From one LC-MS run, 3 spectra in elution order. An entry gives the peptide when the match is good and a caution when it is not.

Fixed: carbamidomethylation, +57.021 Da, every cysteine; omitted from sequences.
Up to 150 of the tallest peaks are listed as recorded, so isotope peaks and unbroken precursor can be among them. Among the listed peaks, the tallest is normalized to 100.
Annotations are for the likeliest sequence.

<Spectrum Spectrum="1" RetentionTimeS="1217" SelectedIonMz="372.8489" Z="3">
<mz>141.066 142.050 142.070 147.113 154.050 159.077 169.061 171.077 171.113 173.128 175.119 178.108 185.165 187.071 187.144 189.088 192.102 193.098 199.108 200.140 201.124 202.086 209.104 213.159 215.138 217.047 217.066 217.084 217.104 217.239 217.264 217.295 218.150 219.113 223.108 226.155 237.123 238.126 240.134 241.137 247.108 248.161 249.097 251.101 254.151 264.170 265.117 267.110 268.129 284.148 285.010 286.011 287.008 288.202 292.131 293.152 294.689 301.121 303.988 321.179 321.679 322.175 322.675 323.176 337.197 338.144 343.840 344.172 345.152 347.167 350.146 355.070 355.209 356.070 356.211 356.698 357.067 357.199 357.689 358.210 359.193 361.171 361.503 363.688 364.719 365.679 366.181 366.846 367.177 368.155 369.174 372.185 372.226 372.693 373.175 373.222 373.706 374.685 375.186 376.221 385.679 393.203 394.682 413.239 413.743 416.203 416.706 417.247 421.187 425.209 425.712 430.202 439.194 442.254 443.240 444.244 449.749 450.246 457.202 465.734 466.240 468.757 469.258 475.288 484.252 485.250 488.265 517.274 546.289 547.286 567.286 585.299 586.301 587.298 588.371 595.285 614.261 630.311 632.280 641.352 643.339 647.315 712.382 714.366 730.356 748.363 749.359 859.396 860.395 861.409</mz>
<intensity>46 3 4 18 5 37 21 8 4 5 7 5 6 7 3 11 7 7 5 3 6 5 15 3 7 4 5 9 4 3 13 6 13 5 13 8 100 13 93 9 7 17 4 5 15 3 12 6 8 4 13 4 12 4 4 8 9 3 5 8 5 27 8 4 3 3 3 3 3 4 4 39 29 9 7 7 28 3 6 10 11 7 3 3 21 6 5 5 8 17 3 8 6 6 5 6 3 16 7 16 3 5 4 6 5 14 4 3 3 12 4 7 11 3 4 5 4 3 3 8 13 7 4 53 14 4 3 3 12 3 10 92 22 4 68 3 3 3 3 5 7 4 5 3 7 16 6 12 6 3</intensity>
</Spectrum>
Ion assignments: no assignments
ID: unknown

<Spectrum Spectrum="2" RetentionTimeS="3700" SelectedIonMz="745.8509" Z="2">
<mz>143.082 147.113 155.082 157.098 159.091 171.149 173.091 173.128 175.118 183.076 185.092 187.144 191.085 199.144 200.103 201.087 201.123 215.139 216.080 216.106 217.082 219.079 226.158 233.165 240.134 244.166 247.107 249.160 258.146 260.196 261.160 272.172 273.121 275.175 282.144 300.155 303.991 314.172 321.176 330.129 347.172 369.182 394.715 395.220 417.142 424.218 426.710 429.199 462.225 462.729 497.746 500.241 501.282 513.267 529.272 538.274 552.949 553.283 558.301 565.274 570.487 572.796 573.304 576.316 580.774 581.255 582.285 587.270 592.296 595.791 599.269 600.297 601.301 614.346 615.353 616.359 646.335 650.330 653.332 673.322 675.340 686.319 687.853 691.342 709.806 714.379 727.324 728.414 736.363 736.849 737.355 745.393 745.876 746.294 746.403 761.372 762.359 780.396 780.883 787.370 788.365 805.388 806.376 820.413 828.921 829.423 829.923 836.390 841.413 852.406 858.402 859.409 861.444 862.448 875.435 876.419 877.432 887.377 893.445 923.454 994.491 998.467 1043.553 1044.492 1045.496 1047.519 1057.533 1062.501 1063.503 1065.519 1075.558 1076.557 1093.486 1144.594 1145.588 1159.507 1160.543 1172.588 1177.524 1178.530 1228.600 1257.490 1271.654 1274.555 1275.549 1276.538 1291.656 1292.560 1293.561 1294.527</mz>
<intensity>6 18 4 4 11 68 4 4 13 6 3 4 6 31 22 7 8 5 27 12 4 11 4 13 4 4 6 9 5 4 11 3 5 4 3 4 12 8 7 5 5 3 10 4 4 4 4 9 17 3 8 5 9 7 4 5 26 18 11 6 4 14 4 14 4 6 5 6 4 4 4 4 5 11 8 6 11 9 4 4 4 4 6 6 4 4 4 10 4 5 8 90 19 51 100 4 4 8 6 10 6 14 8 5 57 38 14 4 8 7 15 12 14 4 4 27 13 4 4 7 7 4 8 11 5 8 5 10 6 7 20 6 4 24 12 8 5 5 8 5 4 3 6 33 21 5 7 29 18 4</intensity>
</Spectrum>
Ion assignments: y1 +K at 147.113; y2 +L at 260.196; y5 +GW(+15.99)G at 576.316; y6 +D at 691.342; y7 +N at 805.388; y8 +A at 876.419; y9 +W at 1062.501; y10 +D at 1177.524; y11 +D at 1292.560; b2 +VV at 199.144; b3 +D at 314.172; b4 +D at 429.199; b6 +WA at 686.319; y4-H2O at 501.282; y6-H2O at 673.322; y7-H2O at 787.370; y8-H2O at 858.402; y9-H2O at 1044.492; y10-H2O at 1159.507; y11-H2O at 1274.555; a2 at 171.149; prec-H2O²⁺ at 736.849; VDD internal at 330.129; DDW internal at 417.142; W immonium at 159.091; prec-H2O²⁺ isotope at 737.355; y8-H2O isotope at 859.409; y9-H2O isotope at 1045.496; y9 isotope at 1063.503; y10 isotope at 1178.530; y11-H2O isotope at 1275.549; y11 isotope at 1293.561
ID: VVDDWANDGW(+15.99)GLK (prob. 70%)

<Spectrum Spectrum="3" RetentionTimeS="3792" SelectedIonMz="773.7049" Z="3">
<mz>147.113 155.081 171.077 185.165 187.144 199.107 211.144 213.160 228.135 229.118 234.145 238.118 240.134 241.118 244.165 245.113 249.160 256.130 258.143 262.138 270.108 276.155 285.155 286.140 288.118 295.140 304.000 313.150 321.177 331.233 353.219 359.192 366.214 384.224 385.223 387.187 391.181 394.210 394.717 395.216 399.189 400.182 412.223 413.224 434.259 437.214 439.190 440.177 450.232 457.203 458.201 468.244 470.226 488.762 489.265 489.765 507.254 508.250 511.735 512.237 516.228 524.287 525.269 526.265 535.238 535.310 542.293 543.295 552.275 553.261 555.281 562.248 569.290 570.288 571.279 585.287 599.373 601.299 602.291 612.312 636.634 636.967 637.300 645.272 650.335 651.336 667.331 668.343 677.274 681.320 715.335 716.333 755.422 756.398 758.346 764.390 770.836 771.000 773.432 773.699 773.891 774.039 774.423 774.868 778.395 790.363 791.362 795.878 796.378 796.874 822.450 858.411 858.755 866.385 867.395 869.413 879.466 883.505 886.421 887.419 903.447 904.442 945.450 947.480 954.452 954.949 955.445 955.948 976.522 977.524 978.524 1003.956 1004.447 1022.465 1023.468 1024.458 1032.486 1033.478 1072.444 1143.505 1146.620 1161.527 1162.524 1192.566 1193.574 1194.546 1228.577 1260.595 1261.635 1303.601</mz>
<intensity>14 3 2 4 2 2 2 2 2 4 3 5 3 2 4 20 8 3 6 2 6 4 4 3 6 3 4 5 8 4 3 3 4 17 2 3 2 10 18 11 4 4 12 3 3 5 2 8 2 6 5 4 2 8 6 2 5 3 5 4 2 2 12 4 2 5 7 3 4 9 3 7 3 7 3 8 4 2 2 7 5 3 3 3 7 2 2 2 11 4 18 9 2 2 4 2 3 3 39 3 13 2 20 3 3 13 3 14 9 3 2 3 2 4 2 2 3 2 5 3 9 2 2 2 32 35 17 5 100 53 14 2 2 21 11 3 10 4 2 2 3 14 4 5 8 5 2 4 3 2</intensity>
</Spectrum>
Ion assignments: y6 at 602.291; y7 +P(+15.99) at 715.335; y10 +P(+15.99)GH at 1022.465; y10²⁺ at 511.735; y12 +GI at 1192.566; y16²⁺ at 795.878; y17²⁺ +F at 869.413; y19²⁺ +P(+15.99)G at 954.452; y21²⁺ +GV at 1032.486; b2 +GP at 155.081; b3 +T at 256.130; b4 +G at 313.150; b5 +V at 412.223; b6 +P(+15.99) at 525.269; y19-H2O²⁺ at 945.450; b3-H2O at 238.118; b4-H2O at 295.140; b5-H2O at 394.210; b6-H2O at 507.254; a3 at 228.135; a4 at 285.155; a5 at 384.224; prec³⁺ at 773.699; TGV-H2O internal at 240.134; TGV internal at 258.143; GLD internal at 286.140; P(+15.99)GLD internal at 399.189; PTGVP(+15.99) internal at 468.244; P(+15.99)GLDGI internal at 569.290; P(+15.99)GFP(+15.99)GL internal at 601.299; a5 isotope at 385.223; b5 isotope at 413.224; y10²⁺ isotope at 512.237; y7 isotope at 716.333; prec³⁺ isotope at 774.039; y16²⁺ isotope at 796.378; y16²⁺ 2nd isotope at 796.874; y19²⁺ isotope at 954.949; y19²⁺ 2nd isotope at 955.445; y19²⁺ 3rd isotope at 955.948; y10 isotope at 1023.468
ID: GPTGVP(+15.99)GFP(+15.99)GLDGIP(+15.99)GHP(+15.99)GP(+15.99)P(+15.99)GSR (prob. 40%)

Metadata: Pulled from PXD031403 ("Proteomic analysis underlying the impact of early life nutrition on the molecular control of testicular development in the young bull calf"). Organism: Bos taurus. Holstein bull calves were fed a high or moderate plane of nutrition for the first 12 weeks of life. Testes parenchyma proteomes were compared to see how early life nutrition affects testicular development. Conditions of this sample: material: testes parenchyma. Digestion protease: trypsin. Recorded with HCD fragmentation (instrument: Q Exactive).